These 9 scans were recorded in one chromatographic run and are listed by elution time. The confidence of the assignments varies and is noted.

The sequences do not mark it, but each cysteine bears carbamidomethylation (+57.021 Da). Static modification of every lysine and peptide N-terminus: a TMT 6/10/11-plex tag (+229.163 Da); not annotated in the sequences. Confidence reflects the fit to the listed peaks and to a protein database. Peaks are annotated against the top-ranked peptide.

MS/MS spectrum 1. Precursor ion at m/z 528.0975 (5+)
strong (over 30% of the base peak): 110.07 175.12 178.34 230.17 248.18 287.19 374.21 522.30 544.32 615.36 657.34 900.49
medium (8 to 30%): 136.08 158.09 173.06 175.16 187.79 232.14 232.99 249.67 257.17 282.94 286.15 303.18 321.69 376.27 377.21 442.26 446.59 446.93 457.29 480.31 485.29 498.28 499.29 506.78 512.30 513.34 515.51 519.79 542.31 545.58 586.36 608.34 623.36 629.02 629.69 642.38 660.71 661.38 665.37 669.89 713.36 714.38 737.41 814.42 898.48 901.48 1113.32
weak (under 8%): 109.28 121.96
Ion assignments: 175.12 y1 +R, 303.18 y3 +GA, 374.21 y4 +A, 544.32 y6 +GL, 615.36 y7 +A, 669.89 y12++, 446.93 y12+++, 660.71 y16+++, 287.19 b1 +G, 485.29 b3 +PT, 542.31 b4 +G, 657.34 b5 +D, 629.02 b13+++, 158.09 y1-NH3, 286.15 y3-NH3, 642.38 internal-P[Oxidation]GKN, 814.42 internal-P[Oxidation]GKNGD, 110.07 imm(H), 230.17 intact tag
Call: GPTGDP[Oxidation]GKNGDKGHAGLAGAR
ID confidence: fair
Alternative assignments: none

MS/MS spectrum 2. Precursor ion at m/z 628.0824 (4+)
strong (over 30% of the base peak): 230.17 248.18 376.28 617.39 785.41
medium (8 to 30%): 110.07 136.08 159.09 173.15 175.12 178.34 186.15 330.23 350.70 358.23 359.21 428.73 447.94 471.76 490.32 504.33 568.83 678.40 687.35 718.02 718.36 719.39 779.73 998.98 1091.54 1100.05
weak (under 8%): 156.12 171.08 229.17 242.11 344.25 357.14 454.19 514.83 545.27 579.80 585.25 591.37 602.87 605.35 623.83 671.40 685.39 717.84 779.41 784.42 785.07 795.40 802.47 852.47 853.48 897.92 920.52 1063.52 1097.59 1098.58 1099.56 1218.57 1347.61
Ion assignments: 376.28 y1 +K, 504.33 y2 +Q, 591.37 y3 +S, 678.40 y4 +S, 920.52 y6 +LE, 579.80 y8++ +SE[Cation:Na], 687.35 y10++ +SQ, 897.92 y13++ +YEE, 718.02 y14+++ +K, 358.23 b1 +Q, 568.83 b5++, 795.40 b9++, 330.23 a1, 623.83 prec-NH3++++, 136.08 imm(Y), 230.17 intact tag, 718.36 y14+++ 13C
Call: QKYEESQSELESSQK plus a sodium ion in place of a proton (+21.982 Da), site not determined
ID confidence: good
Alternative assignments: none

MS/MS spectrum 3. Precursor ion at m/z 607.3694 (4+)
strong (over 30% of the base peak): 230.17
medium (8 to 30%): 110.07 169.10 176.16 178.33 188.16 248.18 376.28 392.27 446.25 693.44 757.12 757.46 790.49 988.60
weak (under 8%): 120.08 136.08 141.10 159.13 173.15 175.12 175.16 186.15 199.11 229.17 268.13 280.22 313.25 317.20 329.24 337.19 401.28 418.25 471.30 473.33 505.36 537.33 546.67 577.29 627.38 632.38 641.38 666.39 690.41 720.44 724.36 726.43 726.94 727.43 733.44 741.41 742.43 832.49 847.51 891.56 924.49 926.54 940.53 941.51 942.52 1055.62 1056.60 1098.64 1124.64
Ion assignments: none made
Call: not identified

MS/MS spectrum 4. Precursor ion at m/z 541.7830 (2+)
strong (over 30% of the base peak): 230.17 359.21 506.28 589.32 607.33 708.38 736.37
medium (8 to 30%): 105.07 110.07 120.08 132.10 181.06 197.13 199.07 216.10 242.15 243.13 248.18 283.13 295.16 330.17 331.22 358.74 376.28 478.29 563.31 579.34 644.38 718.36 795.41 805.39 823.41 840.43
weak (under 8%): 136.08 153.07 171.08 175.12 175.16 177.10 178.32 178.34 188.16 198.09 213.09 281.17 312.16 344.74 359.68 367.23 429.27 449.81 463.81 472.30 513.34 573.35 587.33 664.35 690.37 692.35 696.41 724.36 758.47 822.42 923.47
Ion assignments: 132.10 y1 +L, 724.36 y6, 359.21 b1 +E, 506.28 b2 +F, 607.33 b3 +T, 736.37 b4 +E, 823.41 b5 +S, 242.15 y2-H2O, 243.13 y2-NH3, 330.17 y3-NH3, 589.32 b3-H2O, 718.36 b4-H2O, 805.39 b5-H2O, 331.22 a1, 478.29 a2, 579.34 a3, 708.38 a4, 795.41 a5, 198.09 internal-SQ-H2O, 216.10 internal-SQ, 120.08 imm(F), 230.17 intact tag
Call: EFTESQL
ID confidence: firm
Alternative assignments: none
Theoretical neutral mass: 1081.5494 Da | Precursor mass error: +1.8 ppm | Source protein: Transgelin (TAGLN, Q01995) | Protein positions: 162-168 | Organism: Homo sapiens

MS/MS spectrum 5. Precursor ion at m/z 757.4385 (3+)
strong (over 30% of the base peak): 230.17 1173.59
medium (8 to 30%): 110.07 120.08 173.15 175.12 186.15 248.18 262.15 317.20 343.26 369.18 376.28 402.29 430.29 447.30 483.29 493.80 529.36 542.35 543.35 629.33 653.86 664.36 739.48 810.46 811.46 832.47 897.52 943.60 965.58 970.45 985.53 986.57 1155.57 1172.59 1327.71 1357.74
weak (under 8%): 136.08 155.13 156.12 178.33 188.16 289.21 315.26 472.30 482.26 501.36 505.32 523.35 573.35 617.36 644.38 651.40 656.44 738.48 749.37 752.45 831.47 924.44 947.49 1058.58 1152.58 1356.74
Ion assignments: 376.28 y1 +K, 523.35 y2 +F, 651.40 y4 +GA, 752.45 y5 +T, 1327.71 y10, 664.36 y10++, 343.26 b1 +L, 943.60 b5, 472.30 b5++, 653.86 b8++ +PED[Cation:Na], 810.46 b11++ +VIT, 315.26 a1, 120.08 imm(F), 230.17 intact tag
Call: LKGADPEDVITGAFK plus a sodium ion in place of a proton (+21.982 Da), site not determined
ID confidence: good
Alternative assignments: none
Source protein: Myosin regulatory light chain 11 (MYL11, Q96A32) | Protein positions: 91-105 | Organism: Homo sapiens

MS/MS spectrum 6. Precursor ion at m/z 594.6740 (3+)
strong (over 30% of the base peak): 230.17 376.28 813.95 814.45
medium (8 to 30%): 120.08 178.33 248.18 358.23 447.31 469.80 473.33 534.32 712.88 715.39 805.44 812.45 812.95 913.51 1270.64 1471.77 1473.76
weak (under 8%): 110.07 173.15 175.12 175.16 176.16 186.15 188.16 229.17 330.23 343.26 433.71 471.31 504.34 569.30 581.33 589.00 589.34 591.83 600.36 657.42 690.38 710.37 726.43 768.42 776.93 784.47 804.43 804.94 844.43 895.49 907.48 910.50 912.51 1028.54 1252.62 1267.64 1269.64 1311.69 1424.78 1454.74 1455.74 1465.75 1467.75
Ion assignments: none made
Call: unassigned

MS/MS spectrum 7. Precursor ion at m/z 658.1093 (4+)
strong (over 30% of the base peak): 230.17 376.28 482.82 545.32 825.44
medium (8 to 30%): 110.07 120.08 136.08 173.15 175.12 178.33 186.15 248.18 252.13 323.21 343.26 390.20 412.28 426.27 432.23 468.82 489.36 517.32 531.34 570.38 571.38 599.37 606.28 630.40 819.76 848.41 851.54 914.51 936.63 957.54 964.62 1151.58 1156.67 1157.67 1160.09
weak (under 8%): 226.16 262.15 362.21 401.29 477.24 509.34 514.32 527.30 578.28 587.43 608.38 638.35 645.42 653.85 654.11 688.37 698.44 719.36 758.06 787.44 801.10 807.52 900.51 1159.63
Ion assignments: 376.28 y1 +K, 489.36 y2 +L, 390.20 b1 +C, 477.24 b2 +S, 606.28 b3 +E, 719.36 b4 +L, 848.41 b5 +E, 362.21 a1, 578.28 a3, 653.85 prec-NH3++++, 230.17 intact tag, 654.11 prec-NH3++++ 13C
Call: CSELEEELKNVTNNLK and a sodium ion in place of a proton (+21.982 Da), position not fixed by the fragments
ID confidence: tentative
Alternative assignments: none

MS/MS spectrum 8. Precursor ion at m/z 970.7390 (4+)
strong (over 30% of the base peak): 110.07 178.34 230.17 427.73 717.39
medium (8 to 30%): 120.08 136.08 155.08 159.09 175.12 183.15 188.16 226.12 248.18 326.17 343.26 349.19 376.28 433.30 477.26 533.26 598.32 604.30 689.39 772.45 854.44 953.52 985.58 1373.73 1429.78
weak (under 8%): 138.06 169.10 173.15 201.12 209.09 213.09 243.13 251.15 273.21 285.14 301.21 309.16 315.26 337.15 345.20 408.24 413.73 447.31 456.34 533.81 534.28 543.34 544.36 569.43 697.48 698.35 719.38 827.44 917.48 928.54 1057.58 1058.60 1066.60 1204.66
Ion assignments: 175.12 y1 +R, 772.45 y6, 928.54 y8 +GV, 1057.58 y9 +E, 1204.66 y10 +F, 1429.78 y13 +PGA, 533.26 b3 +GMN[Deamidated], 604.30 b4 +A, 717.39 b5 +L, 854.44 b6 +H, 427.73 b6++, 953.52 b7 +V, 477.26 b7++, 1066.60 b8 +L, 533.81 b8++, 598.32 b9++ +E, 408.24 y3-NH3, 827.44 y15-H2O++, 698.35 b11-H2O++, 689.39 a5, 155.08 internal-PG, 201.12 internal-VT, 226.12 internal-PGA, 243.13 internal-LE, 285.14 internal-FH, 326.17 internal-PLD, 110.07 imm(H), 120.08 imm(F), 230.17 intact tag
Call: GMN[Deamidated]ALHVLEMSANPLDNNGIEPGAFEGVTVFHIR
ID confidence: good
Alternative assignments: none
Theoretical neutral mass: 3878.9287 Da | Precursor mass error: -0.5 ppm | Source protein: Asporin (ASPN, Q9BXN1) | Protein positions: 193-226 | Organism: Homo sapiens

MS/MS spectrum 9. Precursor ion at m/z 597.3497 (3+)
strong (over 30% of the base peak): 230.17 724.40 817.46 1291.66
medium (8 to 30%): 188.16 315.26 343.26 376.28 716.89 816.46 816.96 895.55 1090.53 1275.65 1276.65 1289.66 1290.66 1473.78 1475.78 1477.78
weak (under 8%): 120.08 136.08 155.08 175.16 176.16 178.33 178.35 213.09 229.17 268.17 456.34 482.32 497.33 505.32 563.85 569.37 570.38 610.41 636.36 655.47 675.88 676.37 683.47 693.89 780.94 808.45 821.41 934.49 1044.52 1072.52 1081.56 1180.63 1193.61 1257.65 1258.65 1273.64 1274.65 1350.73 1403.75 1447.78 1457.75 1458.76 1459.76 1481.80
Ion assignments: none made
Call: not identified

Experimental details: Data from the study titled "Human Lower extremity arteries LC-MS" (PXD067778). Sample: Homo sapiens. The sample: material: lower extremity artery. The digestion used trypsin. The mass spectrometer used was TripleTOF 5600, with HCD as the fragmentation method.